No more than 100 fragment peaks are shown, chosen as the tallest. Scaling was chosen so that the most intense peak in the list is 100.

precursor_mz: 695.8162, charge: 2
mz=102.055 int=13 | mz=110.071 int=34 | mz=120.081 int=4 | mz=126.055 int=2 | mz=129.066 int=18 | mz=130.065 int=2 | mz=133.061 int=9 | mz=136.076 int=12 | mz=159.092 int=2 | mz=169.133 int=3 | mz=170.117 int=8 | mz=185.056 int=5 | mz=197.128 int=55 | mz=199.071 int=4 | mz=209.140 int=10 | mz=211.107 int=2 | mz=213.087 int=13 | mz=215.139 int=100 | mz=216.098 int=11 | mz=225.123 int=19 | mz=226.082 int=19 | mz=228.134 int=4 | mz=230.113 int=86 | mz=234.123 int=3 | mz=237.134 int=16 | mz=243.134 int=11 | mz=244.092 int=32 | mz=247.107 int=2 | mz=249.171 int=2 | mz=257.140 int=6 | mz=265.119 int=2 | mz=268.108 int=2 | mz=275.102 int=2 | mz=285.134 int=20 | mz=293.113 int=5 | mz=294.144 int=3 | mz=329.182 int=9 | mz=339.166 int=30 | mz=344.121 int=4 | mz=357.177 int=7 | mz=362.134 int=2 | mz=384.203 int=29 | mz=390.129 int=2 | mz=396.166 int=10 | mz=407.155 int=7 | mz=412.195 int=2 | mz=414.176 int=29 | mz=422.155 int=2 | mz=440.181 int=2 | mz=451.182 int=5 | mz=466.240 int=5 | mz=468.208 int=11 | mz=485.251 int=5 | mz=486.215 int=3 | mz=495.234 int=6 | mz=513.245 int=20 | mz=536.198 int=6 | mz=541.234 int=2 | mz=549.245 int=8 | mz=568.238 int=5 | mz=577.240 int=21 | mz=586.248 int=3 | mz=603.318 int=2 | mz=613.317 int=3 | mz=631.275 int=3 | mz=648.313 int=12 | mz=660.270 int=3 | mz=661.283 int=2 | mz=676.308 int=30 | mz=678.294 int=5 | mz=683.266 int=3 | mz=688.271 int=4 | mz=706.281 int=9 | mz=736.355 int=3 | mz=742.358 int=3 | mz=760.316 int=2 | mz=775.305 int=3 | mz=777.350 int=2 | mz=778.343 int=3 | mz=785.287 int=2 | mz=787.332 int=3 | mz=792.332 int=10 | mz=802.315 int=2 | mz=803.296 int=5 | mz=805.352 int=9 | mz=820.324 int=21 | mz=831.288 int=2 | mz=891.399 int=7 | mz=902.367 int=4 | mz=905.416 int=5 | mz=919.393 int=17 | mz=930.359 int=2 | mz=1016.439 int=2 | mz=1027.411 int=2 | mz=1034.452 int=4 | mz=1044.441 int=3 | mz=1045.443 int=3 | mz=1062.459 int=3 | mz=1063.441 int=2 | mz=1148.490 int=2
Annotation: 133.06: y(1); 230.11: y(2); 329.18: y(3); 466.24: y(4); 613.32: y(5); 742.36: y(6); 905.42: y(7); 1034.45: y(8); 1148.49: y(9); 243.13: b(2); 357.18: b(3); 486.22: b(4); 1062.46: b(8); 213.09: y(2)-NH3; 1016.44: y(8)-H2O; 225.12: b(2)-H2O; 339.17: b(3)-H2O; 468.21: b(4)-H2O; 631.28: b(5)-H2O; 760.32: b(6)-H2O; 1044.44: b(8)-H2O; 102.06: a(1); 215.14: a(2); 169.13: internal-VP-CO; 197.13: internal-VP; 209.14: internal-HV-CO; 216.10: internal-NE-CO; 226.08: internal-NE-H2O; 228.13: internal-IN; 237.13: internal-HV; 244.09: internal-NE; 257.14: internal-FH-CO; 265.12: internal-EY-CO; 275.10: internal-EY-H2O; 285.13: internal-FH; 293.11: internal-EY; 384.20: internal-FHV; 396.17: internal-EFH-H2O; 407.16: internal-NEY; 414.18: internal-EFH; 422.16: internal-EYE; 440.18: internal-YEF; 513.25: internal-EFHV; 536.20: internal-NEYE; 577.24: internal-YEFH; 110.07: imm. H; 120.08: imm. F; 136.08: imm. Y; 1045.44: b(8)-H2O+i
Match: EINEYEFHVPN
How sure: 99%
Chemical formula: C63H87N15O21
Calculated mass: 1389.6201 Da
Share of listed intensity explained: 73%
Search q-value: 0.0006
From protein: Larval serum protein 1 alpha chain (Lsp1alpha, P11995)
Position in protein: 762-772
Species: Drosophila melanogaster
Measured neutral mass: 1389.618 Da
Cleavage: one end was not made by the enzyme

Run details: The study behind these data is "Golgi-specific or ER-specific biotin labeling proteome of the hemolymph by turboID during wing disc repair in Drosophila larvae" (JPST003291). The material is from Drosophila melanogaster. The study asks which fat body-derived humoral proteins, secreted through the Golgi, support wing imaginal disc repair in Drosophila larvae. Golgi-targeted (Mgat2-V5-TurboID), ER-targeted (BirA*G3-ER) or cytosolic (V5-TurboID) biotin ligases were expressed in the fat body. Biotinylated hemolymph proteins were profiled at 0 h and 6 h after genetic wing disc ablation, or without ablation, in three biological replicates. Recorded for this sample: material: larval hemolymph; genotype: fat body Mgat2-V5-TurboID (Golgi-targeted); treatment: wing disc ablation. The proteins were cleaved with trypsin. The peptide ions were fragmented by HCD; the mass spectrometer was Q Exactive.